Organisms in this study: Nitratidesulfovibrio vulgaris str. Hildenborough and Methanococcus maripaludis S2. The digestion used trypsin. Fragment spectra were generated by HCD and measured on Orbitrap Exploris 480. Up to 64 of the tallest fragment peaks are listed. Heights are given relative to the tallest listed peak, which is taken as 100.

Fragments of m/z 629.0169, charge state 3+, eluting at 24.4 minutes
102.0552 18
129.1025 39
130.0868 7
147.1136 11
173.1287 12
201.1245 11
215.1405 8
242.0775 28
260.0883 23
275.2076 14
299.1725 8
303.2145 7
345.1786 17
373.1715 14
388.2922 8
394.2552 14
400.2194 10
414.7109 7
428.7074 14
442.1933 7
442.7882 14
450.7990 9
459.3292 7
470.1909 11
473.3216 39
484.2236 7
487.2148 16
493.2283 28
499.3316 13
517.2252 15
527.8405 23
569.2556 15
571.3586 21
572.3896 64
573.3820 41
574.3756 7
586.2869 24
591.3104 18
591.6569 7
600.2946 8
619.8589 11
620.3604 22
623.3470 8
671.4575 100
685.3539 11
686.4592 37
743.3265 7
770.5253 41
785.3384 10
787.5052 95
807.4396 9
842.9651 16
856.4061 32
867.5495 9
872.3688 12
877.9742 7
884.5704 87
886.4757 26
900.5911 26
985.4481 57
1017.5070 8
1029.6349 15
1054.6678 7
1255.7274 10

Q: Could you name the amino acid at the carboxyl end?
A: It is lysine (K).

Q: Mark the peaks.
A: immonium E = 102.0552 | y1-H2O = 129.1025 | y1-NH3 = 130.0868 | y1 = 147.1136 | a2 = 173.1287 | b2 = 201.1245 | int(IT) = 215.1405 | y2 = 275.2076 | int(INA) = 299.1725 | y3 = 388.2922 | y7^2 = 394.2552 | int(TINA) = 400.2194 | b8^2 = 428.7074 | y8^2 = 450.7990 | y4 = 459.3292 | b9-H2O^2 = 484.2236 | b9^2 = 493.2283 | b11^2 = 600.2946 | y11-NH3^2 = 619.8589 | precursor-NH3^3 = 623.3470 | y6 = 686.4592 | y7 = 787.5052 | y14^2 = 807.4396 | y15^2 = 842.9651 | b8 = 856.4061 | y16-NH3^2 = 877.9742 | y16^2 = 886.4757 | y8 = 900.5911 | b9 = 985.4481 | y9 = 1029.6349 | y11 = 1255.7274

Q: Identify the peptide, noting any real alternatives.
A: ISAKDDPEEITINALKK
Confidence in the match: 0.99
Probably co-isolated: DSGLNVVVGLRK, charge 2, m/z 628.87; its peaks: b3 = 260.0883 | y2 = 303.2145 | b4 = 373.1715 | y4 = 473.3216 | b5 = 487.2148 | y5 = 572.3896 | b6 = 586.2869 | y6 = 671.4575 | b7 = 685.3539 | y7 = 770.5253 | y8 = 884.5704